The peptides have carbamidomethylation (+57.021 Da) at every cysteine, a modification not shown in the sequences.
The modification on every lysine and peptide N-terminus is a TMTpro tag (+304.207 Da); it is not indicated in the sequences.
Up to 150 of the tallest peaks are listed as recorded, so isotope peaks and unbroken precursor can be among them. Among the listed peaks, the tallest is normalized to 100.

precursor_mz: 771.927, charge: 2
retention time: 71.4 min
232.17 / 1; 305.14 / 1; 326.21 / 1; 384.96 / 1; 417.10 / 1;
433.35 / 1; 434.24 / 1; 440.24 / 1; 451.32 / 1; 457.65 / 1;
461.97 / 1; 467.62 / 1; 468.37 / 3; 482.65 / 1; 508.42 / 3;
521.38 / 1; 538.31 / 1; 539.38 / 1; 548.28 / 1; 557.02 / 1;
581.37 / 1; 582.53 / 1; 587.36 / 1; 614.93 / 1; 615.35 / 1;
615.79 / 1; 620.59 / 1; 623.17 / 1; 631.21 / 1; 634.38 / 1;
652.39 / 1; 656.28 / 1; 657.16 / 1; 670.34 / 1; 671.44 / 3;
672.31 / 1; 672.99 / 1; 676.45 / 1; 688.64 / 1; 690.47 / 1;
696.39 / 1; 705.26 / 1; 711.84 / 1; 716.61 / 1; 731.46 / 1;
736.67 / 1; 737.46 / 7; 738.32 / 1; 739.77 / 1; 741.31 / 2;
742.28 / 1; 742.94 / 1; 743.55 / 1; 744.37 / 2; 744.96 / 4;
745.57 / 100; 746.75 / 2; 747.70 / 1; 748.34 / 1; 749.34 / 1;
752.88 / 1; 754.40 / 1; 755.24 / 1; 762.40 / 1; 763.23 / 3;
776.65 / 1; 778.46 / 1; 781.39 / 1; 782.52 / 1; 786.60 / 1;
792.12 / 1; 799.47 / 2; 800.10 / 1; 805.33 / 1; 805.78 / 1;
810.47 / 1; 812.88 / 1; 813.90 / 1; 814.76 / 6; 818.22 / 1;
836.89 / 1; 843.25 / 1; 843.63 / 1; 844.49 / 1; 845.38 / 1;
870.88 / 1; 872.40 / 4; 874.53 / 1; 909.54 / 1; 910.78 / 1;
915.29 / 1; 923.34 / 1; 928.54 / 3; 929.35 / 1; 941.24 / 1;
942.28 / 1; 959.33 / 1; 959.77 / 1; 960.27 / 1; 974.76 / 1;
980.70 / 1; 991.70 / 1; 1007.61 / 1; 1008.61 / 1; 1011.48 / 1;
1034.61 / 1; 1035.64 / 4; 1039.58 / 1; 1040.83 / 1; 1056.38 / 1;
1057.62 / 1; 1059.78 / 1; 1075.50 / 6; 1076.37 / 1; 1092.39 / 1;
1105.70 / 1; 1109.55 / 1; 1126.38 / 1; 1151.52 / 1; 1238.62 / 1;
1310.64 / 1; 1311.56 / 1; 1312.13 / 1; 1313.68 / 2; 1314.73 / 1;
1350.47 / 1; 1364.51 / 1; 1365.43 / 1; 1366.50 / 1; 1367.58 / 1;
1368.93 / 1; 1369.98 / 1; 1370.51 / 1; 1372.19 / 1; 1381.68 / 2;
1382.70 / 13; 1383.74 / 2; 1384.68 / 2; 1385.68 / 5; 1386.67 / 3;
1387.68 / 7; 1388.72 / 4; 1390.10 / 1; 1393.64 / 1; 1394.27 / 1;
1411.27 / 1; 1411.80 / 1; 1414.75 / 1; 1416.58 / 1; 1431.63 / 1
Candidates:
* YFEQYGK [probable, 90%]
Modifications: only the fixed ones
Theoretical neutral mass: 1541.8375 Da
Matched intensity: 9%
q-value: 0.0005
Precursor neutral mass: 1541.839 Da
Specificity: one end was not made by the enzyme
Order not fixed by the main ion series: G6-K7
Matched peaks: [(508.42, "y2 +GK"), (671.44, "y3 +Y"), (928.54, "y5 +EQ"), (468.37, "b1 +Y"), (744.37, "b3 +FE"), (872.40, "b4 +Q"), (1035.64, "b5 +Y"), (672.31, "y3 isotope"), (929.35, "y5 isotope")]

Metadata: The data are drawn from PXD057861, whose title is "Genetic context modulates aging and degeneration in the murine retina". The sample analysed here came from Mus musculus. The sample: material: retina; mixed conditions: nine mouse strains at 4, 12 and 18 months, both sexes, plus pooled carrier channel. Digestion: trypsin. MS2 spectra: CID, acquired on Orbitrap Eclipse. Fragments were measured at unit resolution, so match them within 0.5 m/z.